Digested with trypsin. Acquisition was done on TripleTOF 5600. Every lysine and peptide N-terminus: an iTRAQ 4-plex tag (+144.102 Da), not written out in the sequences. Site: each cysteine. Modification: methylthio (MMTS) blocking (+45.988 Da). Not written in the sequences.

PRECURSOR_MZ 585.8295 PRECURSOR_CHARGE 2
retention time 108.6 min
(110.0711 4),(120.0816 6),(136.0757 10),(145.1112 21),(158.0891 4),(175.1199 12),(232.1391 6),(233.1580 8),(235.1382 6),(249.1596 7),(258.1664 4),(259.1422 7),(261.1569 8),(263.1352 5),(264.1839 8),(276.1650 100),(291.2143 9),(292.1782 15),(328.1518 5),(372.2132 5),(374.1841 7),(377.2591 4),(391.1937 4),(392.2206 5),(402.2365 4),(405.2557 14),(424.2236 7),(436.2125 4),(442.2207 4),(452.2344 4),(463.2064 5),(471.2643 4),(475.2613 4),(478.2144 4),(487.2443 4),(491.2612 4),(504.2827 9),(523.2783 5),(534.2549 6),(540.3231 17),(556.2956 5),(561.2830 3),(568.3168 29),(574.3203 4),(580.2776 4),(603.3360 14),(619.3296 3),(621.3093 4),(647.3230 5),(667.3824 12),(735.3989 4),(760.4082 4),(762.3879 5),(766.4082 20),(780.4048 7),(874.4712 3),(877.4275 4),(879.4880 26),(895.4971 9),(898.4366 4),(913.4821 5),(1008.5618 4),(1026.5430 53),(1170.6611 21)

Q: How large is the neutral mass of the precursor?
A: The m/z less the proton mass (1.00728), all multiplied by 2, is 1169.644 Da.

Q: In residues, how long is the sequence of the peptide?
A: A total of 8 residues.

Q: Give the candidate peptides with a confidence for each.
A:
1) FLYVLDTR (0.99)

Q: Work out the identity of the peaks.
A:
- y2, 276.17
- b3, 568.32
- y7, 879.49
- precursor, 1170.66
- y6, 766.41
- a3, 540.32
- b1, 292.18
- y5, 603.34
- b2, 405.26
- b4, 667.38
- y1, 175.12
- imm. Y, 136.08
- y4, 504.28
- b6, 895.50
- a1, 264.18
- y2-NH3, 259.14
- imm. F, 120.08
- internal YV, 263.14
- y1-NH3, 158.09
- a2, 377.26
- y4-NH3, 487.24
- y3, 391.19

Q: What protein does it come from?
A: Uncharacterized protein (DN052_07885, A0A2W1K320), residues 61 to 68.

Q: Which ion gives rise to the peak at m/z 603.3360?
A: mz=603.3360; ion=y5; description=the last 5 residues (VLDTR), charge 1+

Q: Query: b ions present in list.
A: b1, b2, b3, b4 and b6.